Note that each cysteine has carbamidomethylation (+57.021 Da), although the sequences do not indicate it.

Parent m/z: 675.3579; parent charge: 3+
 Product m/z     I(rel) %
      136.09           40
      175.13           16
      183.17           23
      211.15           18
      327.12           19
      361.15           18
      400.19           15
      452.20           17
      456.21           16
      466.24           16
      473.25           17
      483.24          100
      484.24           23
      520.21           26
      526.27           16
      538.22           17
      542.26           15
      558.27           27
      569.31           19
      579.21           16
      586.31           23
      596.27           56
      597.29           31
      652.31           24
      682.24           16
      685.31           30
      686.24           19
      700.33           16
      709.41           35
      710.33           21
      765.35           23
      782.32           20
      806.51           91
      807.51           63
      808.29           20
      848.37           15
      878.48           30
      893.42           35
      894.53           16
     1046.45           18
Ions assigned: immonium Y at 136.09 | y1 at 175.13 | y4-NH3 at 466.24 | y4 at 483.24 | y4 iso1 at 484.24 | y5-NH3 at 579.21 | b6 at 586.31 | y5 at 596.27 | b7-NH3 at 682.24 | y6 at 709.41 | y6 iso1 at 710.33 | y7 at 806.51 | y8 at 893.42 | y8 iso1 at 894.53
Ranking:
1. GNQGDNIVYGLSPILPPNR - 90%
Mods: none | Monoisotopic mass: 2023.0487 Da | Precursor error: +1.6 ppm | Bond coverage: 7 of 18 | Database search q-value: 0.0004 | Protein match: Histidine--tRNA ligase (hisS, Q117Y8) | Residues: 60-78 | Species: Trichodesmium erythraeum | Neutral mass: 2023.052 Da | Residues the ladder does not order: G1-N6, I7-L11, P16-N18

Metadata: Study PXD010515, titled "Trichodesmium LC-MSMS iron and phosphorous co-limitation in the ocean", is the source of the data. Species: Trichodesmium erythraeum IMS101. The digesting enzyme was trypsin. Instrument = Orbitrap Fusion. MS2 resolution: low (0.5 m/z tolerance).